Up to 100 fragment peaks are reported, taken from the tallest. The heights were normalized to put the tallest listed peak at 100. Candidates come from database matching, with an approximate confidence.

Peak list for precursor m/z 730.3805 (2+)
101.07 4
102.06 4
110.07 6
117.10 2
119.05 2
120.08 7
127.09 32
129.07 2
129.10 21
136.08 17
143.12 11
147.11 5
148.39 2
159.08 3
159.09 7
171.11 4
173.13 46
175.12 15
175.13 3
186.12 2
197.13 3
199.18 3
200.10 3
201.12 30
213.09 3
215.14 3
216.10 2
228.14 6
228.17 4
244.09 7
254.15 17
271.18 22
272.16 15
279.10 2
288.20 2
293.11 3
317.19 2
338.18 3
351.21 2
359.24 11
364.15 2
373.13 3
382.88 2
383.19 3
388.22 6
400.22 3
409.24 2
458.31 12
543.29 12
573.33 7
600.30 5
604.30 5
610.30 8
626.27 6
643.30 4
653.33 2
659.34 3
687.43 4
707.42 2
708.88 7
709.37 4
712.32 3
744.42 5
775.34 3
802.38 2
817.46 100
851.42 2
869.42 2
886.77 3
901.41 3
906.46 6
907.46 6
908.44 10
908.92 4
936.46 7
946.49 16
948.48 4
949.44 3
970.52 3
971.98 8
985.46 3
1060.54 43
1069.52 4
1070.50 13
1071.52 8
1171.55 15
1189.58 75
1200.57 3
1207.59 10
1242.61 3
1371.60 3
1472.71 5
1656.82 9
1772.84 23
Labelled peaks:
- 175.12: y1 +R
- 288.20: y2 +L
- 359.24: y3 +A
- 458.31: y4 +V
- 573.33: y5 +D
- 817.46: y7 +PF
- 409.24: y7^2
- 946.49: y8 +E
- 1060.54: y9 +N
- 1189.58: y10 +E
- 271.18: b2 +VK[Carbamyl]
- 400.22: b3 +E
- 643.30: b5 +NE
- 1171.55: y10-H2O
- 254.15: b2-NH3
- 383.19: b3-NH3
- 626.27: b5-NH3
- 869.42: b7-H2O
- 143.12: internal VA-CO
- 171.11: internal VA
- 216.10: internal EN-CO
- 244.09: internal EN
- 373.13: internal ENE
- 102.06: immonium E
- 120.08: immonium F
Likeliest peptide: VK[Carbamyl]ENEPFDVALR, probability 50%; alternatively [Carbamyl]-VKENEPFDVALR, probability 40%
Organism: Pseudomonas aeruginosa
Observed mass: 1458.746 Da

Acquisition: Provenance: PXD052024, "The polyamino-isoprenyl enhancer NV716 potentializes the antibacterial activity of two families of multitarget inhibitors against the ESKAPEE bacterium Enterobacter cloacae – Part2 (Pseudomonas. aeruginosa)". Organism(s): Pseudomonas aeruginosa BWHPSA046. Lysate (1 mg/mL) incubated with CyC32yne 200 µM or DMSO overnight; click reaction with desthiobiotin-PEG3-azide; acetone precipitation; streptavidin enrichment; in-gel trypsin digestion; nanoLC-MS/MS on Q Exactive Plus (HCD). Experimental condition: strain: PAO1; material: total cell lysate; extract: streptavidin enrichment of desthiobiotin-clicked proteins. Proteins were proteolysed with trypsin. MS/MS acquired on Q Exactive Plus. Multiply charged fragments may be listed at their singly charged m/z, since the data were charge-deconvoluted.